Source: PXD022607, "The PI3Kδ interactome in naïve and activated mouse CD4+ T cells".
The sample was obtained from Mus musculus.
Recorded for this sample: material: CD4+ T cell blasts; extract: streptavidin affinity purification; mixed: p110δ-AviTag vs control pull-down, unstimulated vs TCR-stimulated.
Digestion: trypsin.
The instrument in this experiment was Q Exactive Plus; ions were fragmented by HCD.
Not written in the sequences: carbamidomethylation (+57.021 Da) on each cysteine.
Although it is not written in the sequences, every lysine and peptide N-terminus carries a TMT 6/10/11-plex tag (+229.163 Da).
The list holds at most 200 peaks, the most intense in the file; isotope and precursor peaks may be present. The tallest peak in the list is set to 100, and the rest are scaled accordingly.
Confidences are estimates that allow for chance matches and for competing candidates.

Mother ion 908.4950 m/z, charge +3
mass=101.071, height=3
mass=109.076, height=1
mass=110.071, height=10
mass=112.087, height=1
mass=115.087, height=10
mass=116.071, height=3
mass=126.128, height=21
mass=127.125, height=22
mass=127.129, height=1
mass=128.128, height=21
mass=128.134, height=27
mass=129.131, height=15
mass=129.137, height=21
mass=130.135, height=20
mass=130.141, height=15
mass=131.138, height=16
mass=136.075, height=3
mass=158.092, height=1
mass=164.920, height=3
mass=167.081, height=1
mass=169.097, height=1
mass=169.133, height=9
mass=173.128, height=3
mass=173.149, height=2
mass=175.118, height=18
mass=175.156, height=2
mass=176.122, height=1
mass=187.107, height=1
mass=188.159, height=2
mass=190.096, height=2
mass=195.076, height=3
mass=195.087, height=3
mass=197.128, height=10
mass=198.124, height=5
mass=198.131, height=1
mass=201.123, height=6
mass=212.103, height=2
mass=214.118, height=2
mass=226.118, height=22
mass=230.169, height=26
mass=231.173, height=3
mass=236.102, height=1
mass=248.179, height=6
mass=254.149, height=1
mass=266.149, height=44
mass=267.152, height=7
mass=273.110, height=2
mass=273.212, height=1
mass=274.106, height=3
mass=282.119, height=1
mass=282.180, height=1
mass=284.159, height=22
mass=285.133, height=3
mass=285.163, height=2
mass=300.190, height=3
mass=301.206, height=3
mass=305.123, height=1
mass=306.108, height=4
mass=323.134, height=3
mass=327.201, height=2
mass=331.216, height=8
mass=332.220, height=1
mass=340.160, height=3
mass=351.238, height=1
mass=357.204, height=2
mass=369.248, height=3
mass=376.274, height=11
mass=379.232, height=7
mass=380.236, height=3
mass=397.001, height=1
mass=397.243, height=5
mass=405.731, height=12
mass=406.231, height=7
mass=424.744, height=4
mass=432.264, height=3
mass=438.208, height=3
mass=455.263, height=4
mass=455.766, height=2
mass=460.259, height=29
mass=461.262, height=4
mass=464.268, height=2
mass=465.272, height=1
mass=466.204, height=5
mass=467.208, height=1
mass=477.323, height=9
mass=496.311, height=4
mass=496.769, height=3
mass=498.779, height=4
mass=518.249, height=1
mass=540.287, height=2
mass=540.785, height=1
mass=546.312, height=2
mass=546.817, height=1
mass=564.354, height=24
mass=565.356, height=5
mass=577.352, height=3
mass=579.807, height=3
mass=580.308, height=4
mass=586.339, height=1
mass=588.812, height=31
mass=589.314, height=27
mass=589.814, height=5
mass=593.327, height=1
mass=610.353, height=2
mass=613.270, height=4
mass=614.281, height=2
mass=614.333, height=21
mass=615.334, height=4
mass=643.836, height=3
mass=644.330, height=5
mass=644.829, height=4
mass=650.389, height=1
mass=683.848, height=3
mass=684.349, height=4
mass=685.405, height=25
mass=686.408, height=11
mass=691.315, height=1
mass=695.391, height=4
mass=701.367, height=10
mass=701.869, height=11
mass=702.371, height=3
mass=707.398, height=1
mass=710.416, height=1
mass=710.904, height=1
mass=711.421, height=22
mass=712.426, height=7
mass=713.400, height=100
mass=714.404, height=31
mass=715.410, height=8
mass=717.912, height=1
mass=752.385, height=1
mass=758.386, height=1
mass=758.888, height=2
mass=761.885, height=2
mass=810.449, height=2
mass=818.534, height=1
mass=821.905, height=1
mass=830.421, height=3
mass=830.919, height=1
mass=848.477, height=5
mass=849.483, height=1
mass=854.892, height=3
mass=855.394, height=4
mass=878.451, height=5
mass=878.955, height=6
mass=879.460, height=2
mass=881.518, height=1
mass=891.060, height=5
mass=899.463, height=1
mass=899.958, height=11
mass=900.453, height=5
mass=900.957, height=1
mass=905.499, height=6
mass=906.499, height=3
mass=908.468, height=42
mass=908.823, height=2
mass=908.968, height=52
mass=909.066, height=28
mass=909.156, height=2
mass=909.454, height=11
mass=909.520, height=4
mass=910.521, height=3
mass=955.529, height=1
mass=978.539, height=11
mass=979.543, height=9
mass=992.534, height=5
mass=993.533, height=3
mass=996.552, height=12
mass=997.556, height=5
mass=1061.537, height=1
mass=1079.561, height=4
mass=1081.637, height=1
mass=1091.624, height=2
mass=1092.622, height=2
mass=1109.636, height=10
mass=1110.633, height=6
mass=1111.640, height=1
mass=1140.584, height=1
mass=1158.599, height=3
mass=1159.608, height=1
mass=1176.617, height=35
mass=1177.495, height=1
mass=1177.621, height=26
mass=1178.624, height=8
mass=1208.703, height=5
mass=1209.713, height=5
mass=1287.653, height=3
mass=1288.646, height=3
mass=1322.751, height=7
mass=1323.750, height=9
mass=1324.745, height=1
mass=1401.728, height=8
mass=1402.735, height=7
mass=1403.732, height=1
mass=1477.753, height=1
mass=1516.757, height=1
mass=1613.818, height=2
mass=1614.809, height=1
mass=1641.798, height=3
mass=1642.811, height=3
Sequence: TEPGVPVSLVNPQPSSGHFSTK (0.99)
Modifications: only the fixed ones | Theoretical neutral mass: 2722.4696 Da | Error: -2.3 ppm | Intensity explained: 74% | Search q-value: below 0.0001 | Source protein: Leucine--tRNA ligase, cytoplasmic (Lars1, Q8BMJ2) | Neutral mass: 2722.463 Da
Annotation: [(713.400, "b5"), (266.149, "internal PVS-H2O"), (1176.617, "y9"), (588.812, "y9^2+"), (714.404, "b5 isotope"), (460.259, "b2"), (128.134, "reporter ion"), (589.314, "y9^2+ isotope"), (1177.621, "y9 isotope"), (230.169, "intact tag"), (685.405, "a5"), (564.354, "y3"), (711.421, "y4"), (284.159, "internal PVS"), (226.118, "internal PQ"), (127.125, "reporter ion"), (126.128, "reporter ion"), (128.128, "reporter ion"), (614.333, "b4"), (129.137, "reporter ion"), (130.135, "reporter ion"), (131.138, "reporter ion"), (129.131, "reporter ion"), (130.141, "reporter ion"), (996.552, "b8"), (701.869, "y11^2+ isotope"), (686.408, "a5 isotope"), (978.539, "b8-H2O"), (376.274, "y1"), (197.128, "internal VP"), (110.071, "imm H"), (701.367, "y11^2+"), (1109.636, "b9"), (477.323, "y2"), (979.543, "b8-H2O isotope"), (169.133, "internal VP-CO"), (1323.750, "b11 isotope"), (1401.728, "y11"), (715.410, "b5 2nd isotope"), (331.216, "b1"), (1178.624, "y9 2nd isotope"), (1402.735, "y11 isotope"), (712.426, "y4 isotope"), (1322.751, "b11"), (267.152, "internal PVS-H2O isotope"), (905.499, "y6"), (201.123, "internal SL"), (1110.633, "b9 isotope"), (997.556, "b8 isotope"), (198.124, "internal PQ-CO"), (397.243, "internal PVSL"), (1209.713, "b10 isotope"), (992.534, "y7"), (644.330, "y10-NH3^2+"), (565.356, "y3 isotope"), (1208.703, "b10"), (848.477, "y5"), (466.204, "internal PSSGH"), (589.814, "y9^2+ 2nd isotope"), (613.270, "internal PSSGHF"), (1079.561, "y8"), (461.262, "b2 isotope"), (496.311, "internal PVSLV"), (644.829, "y10-NH3^2+ isotope"), (424.744, "y5^2+"), (695.391, "b5-H2O"), (615.334, "b4 isotope"), (432.264, "a2"), (702.371, "y11^2+ 2nd isotope"), (101.071, "imm Q"), (285.133, "internal HF"), (496.769, "y7^2+"), (1287.653, "y10-NH3"), (340.160, "internal NPQ"), (906.499, "y6 isotope"), (993.533, "y7 isotope"), (643.836, "y10-H2O^2+"), (195.087, "internal GH"), (1288.646, "y10-NH3 isotope"), (1158.599, "y9-H2O"), (300.190, "internal VSL"), (173.128, "internal SL-CO"), (231.173, "intact tag isotope"), (579.807, "y9-H2O^2+"), (212.103, "internal NP"), (214.118, "internal VN"), (610.353, "internal PVSLVN"), (285.163, "internal PVS isotope"), (540.287, "y8^2+"), (1092.622, "b9-H2O isotope"), (1091.624, "b9-H2O"), (810.449, "b6"), (327.201, "internal LVN"), (758.888, "y12^2+ isotope"), (849.483, "y5 isotope"), (1324.745, "b11 2nd isotope"), (282.119, "internal SGH"), (586.339, "a4"), (127.129, "reporter ion"), (540.785, "y8^2+ isotope"), (1111.640, "b9 2nd isotope"), (282.180, "internal VSL-H2O"), (1081.637, "a9"), (467.208, "internal PSSGH isotope"), (899.463, "y15-NH3^2+"), (1403.732, "y11 2nd isotope"), (332.220, "b1 isotope"), (758.386, "y12^2+"), (254.149, "internal PGV"), (1159.608, "y9-H2O isotope"), (169.097, "internal VS-H2O"), (198.131, "internal VP isotope"), (187.107, "internal VS")]